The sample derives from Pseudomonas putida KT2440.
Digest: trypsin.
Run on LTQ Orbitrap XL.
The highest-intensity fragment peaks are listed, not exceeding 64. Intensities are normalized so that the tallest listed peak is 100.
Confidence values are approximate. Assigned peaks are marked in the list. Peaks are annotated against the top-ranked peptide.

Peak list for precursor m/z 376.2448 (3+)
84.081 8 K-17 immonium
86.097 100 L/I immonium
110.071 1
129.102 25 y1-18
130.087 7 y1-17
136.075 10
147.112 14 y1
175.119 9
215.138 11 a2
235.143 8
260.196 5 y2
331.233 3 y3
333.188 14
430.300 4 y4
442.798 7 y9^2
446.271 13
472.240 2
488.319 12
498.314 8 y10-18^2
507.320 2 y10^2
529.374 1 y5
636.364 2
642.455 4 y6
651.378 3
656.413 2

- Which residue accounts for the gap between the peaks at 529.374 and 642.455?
  For a gap of 113.081, the match is leucine or isoleucine (L/I), with residue mass 113.084.

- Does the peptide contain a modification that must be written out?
  Modifications to report: none.

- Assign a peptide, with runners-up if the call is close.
  IEGGKLVVALK (95%)

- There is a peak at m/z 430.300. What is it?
  The identity of the m/z 430.300 peak is y4: the last 4 residues (VALK), charge 1+.

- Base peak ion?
  It is L/I immonium at m/z 86.097: the immonium ion of leucine or isoleucine.